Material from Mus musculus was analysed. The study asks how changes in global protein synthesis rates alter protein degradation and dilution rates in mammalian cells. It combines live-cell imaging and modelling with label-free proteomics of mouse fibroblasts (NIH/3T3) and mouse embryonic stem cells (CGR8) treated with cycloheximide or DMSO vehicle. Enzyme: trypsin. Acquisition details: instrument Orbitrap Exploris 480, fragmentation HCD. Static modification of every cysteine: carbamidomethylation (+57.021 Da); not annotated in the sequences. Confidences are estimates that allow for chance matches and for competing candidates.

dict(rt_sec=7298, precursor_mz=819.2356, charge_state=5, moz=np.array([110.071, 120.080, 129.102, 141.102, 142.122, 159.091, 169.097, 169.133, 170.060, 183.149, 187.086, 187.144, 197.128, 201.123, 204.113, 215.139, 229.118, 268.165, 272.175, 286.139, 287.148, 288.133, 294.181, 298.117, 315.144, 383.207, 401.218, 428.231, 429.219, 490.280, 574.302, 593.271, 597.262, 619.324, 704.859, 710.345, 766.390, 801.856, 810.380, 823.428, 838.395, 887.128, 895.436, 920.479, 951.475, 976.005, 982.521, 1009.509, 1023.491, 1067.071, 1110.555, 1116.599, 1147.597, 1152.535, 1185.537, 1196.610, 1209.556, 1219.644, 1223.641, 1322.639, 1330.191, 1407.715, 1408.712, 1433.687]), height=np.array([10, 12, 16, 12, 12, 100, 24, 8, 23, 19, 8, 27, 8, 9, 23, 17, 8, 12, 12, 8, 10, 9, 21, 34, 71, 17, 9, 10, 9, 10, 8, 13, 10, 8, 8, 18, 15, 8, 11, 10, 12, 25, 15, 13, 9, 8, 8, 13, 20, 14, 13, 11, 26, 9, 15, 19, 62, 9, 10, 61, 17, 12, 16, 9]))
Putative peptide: ITWLAESTHALPIPAVCVTYEHLITKPVLGKDEDFK
How sure: 90%
PTMs: only the fixed ones
Monoisotopic mass: 4091.1442 Da
Error: -0.6 ppm
Explained intensity: 38%
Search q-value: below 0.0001
Measured neutral mass: 4091.142 Da
Labelled peaks:
  110.071 H immonium
  120.080 F immonium
  129.102 y1-H2O
  159.091 W immonium
  187.144 a2
  197.128 b2-H2O
  215.139 b2
  268.165 internal-PAV
  294.181 y2
  383.207 y10+++
  401.218 b3
  574.302 y10++
  838.395 y7
  887.128 y23+++
  951.475 y8
  982.521 b26+++
  1067.071 y18++
  1110.555 b10
  1116.599 y19++
  1147.597 y10
  1196.610 y20++
  1223.641 b11
  1330.191 y23++
Likely interfering peptide: WQIGEQEFEALMR, charge 2, m/z 818.89; its peaks: b2 315.144, b3 428.231, y4 490.280, y5 619.324, y6 766.390, y7 895.436, y8 1023.491, y9 1152.535, y10 1209.556, y11 1322.639